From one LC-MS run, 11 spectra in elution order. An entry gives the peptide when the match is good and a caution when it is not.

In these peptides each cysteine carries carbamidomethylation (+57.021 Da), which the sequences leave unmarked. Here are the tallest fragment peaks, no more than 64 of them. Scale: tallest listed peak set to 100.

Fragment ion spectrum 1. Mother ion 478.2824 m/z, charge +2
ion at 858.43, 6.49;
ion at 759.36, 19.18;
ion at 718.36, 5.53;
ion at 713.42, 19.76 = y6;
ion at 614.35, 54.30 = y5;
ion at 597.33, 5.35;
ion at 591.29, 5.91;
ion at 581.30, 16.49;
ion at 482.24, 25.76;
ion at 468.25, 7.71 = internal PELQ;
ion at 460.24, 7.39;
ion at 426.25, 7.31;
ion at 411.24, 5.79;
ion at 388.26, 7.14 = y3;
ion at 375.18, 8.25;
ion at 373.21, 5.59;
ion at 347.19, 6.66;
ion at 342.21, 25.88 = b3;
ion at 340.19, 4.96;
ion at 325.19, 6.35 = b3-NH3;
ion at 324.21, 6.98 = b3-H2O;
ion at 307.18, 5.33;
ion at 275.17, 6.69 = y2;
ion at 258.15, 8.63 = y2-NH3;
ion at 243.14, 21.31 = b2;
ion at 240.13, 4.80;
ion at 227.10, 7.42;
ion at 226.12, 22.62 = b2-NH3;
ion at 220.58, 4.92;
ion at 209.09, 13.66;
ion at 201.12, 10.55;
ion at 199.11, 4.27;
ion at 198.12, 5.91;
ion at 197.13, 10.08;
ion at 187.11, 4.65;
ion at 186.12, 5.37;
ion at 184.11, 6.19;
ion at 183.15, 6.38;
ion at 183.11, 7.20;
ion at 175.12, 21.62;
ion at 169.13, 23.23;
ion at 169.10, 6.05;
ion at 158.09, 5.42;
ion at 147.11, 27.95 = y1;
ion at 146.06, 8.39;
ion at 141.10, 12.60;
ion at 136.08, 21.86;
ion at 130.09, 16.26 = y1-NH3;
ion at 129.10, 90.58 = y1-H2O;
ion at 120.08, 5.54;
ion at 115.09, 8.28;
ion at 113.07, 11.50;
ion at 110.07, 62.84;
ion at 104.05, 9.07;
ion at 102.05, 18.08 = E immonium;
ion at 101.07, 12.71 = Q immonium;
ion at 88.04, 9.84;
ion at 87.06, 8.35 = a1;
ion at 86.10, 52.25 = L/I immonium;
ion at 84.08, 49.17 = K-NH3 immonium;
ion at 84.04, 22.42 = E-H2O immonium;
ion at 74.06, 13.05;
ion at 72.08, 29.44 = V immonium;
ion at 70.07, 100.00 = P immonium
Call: NKVPELQK - 0.70; or other - 0.30

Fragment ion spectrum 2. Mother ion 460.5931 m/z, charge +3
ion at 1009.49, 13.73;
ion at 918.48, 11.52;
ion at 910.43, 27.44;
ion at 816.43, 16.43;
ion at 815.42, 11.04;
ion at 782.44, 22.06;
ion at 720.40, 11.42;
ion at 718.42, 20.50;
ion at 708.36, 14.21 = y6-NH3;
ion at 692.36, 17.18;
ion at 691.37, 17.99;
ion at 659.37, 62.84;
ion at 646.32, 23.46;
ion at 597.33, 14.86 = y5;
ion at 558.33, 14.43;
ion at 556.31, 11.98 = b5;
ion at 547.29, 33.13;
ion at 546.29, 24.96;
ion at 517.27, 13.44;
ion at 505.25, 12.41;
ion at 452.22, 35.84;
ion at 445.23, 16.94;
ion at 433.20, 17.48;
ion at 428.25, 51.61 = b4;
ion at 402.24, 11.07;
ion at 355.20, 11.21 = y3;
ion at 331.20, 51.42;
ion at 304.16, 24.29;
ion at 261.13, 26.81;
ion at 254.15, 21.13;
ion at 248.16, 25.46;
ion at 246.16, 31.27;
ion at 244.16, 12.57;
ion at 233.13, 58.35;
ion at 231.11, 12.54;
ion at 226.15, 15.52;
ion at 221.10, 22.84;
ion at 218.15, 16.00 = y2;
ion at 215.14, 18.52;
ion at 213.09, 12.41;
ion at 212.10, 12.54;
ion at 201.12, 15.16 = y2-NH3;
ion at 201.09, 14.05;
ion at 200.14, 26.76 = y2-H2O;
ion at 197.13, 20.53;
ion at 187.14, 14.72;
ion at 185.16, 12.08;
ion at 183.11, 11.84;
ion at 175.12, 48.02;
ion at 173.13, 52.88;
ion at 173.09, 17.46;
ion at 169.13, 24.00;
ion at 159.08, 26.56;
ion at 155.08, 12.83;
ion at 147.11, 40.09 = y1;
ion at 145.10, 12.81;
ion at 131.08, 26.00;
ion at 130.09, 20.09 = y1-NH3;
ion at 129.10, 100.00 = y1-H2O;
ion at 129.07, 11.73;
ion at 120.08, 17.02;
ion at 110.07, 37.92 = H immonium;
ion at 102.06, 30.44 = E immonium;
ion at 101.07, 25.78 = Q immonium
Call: KLDAQVQELHAK - 0.90
Precursor mass error: +0.4 ppm
Intensity explained: 27%
Protein match: Myosin-10 (MYH10, P35580)
Protein positions: 1256-1267

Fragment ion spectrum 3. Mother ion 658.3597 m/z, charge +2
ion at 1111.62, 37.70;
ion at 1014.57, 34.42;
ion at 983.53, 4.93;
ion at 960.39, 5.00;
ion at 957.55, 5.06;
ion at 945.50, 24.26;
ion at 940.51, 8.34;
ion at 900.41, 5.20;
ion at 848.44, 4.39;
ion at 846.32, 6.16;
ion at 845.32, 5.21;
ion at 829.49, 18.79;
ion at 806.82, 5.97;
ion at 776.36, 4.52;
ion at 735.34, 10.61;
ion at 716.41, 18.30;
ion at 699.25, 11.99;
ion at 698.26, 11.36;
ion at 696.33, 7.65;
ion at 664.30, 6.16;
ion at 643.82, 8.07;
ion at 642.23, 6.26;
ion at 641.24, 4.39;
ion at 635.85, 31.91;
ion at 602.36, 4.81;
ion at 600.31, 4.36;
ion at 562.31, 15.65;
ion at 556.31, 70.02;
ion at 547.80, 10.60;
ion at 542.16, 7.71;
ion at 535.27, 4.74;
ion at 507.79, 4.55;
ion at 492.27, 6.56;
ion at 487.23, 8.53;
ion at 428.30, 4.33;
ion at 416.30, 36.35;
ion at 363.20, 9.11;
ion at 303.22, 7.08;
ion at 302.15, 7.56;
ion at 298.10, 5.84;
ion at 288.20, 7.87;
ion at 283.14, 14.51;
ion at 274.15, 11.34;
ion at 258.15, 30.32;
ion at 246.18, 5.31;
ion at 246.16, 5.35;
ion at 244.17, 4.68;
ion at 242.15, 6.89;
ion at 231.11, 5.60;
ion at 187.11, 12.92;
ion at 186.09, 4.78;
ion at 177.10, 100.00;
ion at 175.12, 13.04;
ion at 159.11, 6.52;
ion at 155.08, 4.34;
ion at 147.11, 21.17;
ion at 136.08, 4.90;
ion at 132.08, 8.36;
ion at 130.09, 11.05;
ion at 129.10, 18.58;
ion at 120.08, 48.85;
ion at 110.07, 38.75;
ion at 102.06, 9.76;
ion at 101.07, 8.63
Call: no confident match

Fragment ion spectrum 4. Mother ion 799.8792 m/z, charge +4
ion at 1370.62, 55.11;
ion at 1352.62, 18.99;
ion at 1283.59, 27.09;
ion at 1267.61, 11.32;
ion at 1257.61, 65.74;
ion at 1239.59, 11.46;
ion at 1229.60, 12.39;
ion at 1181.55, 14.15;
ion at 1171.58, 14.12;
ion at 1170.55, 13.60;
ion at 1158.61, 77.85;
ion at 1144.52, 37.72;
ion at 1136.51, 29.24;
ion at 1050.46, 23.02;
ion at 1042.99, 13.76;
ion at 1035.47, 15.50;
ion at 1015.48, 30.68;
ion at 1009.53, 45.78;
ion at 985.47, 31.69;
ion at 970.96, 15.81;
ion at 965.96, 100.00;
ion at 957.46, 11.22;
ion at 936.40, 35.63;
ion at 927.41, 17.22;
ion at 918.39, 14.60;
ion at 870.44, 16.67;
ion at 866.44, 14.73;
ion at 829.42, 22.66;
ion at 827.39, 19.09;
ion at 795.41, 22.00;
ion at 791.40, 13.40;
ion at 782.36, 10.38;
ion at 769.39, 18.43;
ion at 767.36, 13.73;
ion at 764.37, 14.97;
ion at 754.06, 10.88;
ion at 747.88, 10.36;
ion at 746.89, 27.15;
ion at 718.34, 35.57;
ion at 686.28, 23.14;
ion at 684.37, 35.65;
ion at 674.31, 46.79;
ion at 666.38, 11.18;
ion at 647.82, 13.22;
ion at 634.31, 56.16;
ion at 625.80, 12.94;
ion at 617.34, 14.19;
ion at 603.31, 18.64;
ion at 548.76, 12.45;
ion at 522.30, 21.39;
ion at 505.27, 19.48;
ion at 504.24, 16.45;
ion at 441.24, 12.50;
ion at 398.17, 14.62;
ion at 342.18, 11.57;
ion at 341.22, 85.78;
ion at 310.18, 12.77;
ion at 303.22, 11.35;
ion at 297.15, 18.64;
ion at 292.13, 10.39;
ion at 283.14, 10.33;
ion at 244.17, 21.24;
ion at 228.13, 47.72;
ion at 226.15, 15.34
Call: unknown
Some peaks fit a peptide that may have been co-isolated: FRLEAPDADELPKGEFDPGQDTYQHPPK (4+), giving y2 244.17, y3 341.22, b5 617.34, y6 769.39, b7 829.42, y7 870.44, y8 985.47, b10 1144.52, y10 1170.55, b11 1257.61, y11 1267.61

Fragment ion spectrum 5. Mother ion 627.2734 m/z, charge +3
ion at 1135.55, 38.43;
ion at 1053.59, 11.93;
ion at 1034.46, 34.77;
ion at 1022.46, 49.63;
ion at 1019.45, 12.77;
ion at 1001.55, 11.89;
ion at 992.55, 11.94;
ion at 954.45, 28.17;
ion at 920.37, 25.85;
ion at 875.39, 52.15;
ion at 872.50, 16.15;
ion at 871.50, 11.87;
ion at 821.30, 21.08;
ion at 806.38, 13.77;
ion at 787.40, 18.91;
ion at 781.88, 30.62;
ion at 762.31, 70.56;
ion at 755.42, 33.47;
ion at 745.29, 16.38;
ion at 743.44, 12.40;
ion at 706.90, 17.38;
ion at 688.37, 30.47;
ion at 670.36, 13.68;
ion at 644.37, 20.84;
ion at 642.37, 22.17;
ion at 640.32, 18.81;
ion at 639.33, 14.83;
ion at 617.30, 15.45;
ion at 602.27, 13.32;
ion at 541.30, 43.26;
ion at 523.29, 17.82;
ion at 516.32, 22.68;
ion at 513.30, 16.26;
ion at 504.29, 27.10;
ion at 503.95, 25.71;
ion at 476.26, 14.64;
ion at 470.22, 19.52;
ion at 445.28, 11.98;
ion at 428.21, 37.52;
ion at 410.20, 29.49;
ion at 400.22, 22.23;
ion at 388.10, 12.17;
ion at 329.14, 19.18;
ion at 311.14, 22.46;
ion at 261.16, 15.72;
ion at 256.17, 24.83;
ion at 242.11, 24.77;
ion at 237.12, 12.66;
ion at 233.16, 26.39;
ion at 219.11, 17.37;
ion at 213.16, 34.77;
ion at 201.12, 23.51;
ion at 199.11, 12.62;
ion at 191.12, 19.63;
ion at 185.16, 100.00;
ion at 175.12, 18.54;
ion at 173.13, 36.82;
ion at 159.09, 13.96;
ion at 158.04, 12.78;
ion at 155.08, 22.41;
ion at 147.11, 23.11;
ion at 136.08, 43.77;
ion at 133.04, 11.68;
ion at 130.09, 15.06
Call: not identified
Some peaks fit a peptide that may have been co-isolated: SKGIYQSLEGAVQAGQLK (3+), giving y1 147.11, y4 445.28, y5 516.32, y6 644.37, y7 743.44, y9 871.50

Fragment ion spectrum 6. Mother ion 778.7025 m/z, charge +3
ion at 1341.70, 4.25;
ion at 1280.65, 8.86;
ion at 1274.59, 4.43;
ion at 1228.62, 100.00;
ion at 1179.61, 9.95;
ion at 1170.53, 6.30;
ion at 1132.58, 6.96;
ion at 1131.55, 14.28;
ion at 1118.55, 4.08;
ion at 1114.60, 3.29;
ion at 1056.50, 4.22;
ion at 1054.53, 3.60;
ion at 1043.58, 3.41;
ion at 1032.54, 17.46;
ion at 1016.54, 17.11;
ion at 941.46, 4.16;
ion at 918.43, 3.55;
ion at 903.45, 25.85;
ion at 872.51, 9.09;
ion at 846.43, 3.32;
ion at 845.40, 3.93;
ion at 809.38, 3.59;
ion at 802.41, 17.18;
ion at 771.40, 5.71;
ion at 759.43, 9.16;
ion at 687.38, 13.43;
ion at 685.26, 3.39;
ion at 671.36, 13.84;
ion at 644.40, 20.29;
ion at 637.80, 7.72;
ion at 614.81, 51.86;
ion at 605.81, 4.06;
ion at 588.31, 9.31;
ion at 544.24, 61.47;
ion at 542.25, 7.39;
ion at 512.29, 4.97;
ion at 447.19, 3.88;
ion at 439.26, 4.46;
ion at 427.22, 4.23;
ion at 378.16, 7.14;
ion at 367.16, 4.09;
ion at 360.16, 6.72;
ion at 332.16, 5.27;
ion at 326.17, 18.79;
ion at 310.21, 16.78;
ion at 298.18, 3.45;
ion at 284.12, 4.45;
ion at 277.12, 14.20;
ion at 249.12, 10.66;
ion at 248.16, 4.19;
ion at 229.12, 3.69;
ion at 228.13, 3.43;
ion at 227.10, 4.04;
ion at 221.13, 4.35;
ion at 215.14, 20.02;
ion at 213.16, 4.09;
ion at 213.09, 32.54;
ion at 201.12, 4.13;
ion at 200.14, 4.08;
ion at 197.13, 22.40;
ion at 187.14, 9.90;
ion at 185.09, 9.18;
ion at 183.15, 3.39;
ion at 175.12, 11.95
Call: no confident match
Some peaks fit a peptide that may have been co-isolated: ITIPDLTDVNAIDR (2+), giving y1 175.12, b2 215.14, y5 588.31, y6 687.38, y7 802.41, y8 903.45, y9 1016.54, y11 1228.62, y12 1341.70

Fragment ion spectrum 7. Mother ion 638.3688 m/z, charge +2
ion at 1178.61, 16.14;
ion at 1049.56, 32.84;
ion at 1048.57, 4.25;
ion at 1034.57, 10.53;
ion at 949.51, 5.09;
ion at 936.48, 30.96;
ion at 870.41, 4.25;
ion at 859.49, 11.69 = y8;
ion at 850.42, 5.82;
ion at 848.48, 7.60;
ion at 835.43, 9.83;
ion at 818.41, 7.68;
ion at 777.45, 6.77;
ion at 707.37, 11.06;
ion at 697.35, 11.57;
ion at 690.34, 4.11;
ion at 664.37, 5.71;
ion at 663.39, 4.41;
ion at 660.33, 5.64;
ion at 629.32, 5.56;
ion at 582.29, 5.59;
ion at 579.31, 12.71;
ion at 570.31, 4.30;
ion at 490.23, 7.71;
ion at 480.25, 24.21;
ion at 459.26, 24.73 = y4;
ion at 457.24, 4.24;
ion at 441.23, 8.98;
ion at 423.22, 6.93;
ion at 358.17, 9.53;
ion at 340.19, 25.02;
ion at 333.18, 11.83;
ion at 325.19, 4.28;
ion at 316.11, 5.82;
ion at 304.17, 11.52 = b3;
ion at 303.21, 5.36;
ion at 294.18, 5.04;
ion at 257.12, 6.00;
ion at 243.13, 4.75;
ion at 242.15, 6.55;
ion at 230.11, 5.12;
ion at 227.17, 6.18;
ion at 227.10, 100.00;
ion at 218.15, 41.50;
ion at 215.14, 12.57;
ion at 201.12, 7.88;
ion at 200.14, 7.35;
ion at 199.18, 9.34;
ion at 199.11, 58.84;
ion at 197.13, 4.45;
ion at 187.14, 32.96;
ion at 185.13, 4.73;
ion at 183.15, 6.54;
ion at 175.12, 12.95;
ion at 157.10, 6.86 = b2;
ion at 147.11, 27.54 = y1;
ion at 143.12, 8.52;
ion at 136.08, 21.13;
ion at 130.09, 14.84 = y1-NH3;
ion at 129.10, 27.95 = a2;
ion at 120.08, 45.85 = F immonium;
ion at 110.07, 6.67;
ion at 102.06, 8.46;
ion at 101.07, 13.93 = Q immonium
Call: VGFLSSLLPQSK - 0.70; or other - 0.30

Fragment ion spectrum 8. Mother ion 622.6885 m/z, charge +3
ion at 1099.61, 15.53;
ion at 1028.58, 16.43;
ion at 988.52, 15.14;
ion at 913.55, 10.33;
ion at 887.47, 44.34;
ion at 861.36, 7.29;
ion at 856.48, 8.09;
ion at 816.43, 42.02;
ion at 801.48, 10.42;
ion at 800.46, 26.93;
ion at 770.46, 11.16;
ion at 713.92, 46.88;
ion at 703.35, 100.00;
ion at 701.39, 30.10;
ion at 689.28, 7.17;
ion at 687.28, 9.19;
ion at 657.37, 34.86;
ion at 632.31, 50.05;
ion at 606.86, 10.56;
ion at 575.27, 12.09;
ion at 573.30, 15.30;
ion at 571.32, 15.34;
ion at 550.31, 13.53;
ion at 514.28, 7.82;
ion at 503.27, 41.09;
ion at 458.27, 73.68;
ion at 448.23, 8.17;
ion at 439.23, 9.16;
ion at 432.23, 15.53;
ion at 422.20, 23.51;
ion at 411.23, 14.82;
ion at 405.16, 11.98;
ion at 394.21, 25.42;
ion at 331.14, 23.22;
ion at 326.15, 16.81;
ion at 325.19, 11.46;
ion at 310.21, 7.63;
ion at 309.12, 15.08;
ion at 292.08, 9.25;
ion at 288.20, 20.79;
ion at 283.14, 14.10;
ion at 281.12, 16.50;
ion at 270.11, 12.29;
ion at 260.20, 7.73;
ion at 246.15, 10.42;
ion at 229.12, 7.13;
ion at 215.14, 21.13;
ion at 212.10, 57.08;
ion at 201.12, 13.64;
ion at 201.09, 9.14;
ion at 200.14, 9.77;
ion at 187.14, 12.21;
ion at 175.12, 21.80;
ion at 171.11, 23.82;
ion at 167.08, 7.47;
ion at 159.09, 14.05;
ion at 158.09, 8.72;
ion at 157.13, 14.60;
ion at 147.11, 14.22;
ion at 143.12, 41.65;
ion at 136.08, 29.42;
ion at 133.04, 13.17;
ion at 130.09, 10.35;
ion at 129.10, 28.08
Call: none found
Some peaks fit a peptide that may have been co-isolated: AVCMLSNTTAIAEAWAR (3+), giving b2 171.11, y1 175.12, y2 246.15, b3 331.14, y3 432.23, y4 503.27, b5 575.27, y5 632.31, y6 703.35, y7 816.43, y8 887.47, y9 988.52

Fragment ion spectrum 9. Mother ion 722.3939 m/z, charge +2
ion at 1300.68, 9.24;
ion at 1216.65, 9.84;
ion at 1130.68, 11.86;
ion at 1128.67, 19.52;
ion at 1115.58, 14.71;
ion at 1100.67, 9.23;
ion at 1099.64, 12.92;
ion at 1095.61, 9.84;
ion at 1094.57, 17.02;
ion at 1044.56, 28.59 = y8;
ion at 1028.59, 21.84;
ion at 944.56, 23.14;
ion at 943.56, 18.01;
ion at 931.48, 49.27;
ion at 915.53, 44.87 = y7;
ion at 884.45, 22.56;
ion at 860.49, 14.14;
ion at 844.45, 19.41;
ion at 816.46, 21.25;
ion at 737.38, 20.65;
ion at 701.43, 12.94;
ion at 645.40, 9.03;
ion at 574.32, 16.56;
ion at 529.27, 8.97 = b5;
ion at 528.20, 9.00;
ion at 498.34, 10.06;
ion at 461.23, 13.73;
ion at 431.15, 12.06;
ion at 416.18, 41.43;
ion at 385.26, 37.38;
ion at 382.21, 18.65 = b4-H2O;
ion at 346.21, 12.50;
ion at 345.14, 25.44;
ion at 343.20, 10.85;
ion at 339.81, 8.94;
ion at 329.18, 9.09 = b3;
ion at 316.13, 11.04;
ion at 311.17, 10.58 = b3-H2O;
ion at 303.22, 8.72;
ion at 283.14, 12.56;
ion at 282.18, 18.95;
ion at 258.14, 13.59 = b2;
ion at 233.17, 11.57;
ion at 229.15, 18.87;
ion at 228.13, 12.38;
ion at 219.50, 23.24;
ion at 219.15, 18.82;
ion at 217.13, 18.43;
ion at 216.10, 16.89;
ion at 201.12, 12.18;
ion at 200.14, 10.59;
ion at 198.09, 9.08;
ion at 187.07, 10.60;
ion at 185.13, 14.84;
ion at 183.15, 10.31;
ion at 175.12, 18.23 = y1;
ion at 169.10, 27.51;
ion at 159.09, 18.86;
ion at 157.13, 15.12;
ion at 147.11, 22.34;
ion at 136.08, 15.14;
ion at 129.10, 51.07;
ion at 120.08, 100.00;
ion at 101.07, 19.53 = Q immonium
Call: KEAAEKEQELLR - 0.75; or other - 0.25

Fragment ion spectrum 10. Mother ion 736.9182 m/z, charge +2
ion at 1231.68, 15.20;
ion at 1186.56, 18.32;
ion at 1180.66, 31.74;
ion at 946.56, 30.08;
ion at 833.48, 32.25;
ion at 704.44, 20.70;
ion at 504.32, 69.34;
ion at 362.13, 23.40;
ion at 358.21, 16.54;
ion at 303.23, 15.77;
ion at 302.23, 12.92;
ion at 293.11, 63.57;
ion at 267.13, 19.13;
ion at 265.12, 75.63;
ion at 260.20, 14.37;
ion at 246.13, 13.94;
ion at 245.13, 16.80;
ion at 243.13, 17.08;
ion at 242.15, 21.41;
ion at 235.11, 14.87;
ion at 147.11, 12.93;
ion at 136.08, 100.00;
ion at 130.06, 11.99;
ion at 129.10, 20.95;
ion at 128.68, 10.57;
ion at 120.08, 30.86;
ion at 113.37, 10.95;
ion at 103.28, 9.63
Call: no reliable match

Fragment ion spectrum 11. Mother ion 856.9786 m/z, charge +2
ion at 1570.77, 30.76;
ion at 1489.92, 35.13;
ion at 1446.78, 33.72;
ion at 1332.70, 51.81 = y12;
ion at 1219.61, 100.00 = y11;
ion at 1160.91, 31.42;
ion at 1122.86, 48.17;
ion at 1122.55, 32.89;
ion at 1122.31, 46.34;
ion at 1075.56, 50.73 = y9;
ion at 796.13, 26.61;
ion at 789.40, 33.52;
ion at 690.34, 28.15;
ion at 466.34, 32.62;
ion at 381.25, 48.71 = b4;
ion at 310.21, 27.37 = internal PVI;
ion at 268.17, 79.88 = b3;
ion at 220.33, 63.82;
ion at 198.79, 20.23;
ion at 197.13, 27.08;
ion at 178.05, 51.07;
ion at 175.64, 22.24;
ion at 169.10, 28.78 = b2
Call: APVILGSPDDVLEFLK - 0.90
Precursor mass error: +1.8 ppm
Intensity explained: 41%
Protein match: Fructose-1,6-bisphosphatase 1 (FBP1, P09467)
Protein positions: 315-330

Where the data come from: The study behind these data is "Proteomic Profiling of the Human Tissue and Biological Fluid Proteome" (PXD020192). Sample: Homo sapiens. Sample conditions: material: frontal cortex; clinical group: normal. Proteins were cut into peptides with trypsin. The peptide ions were fragmented by HCD; the mass spectrometer was Q Exactive HF.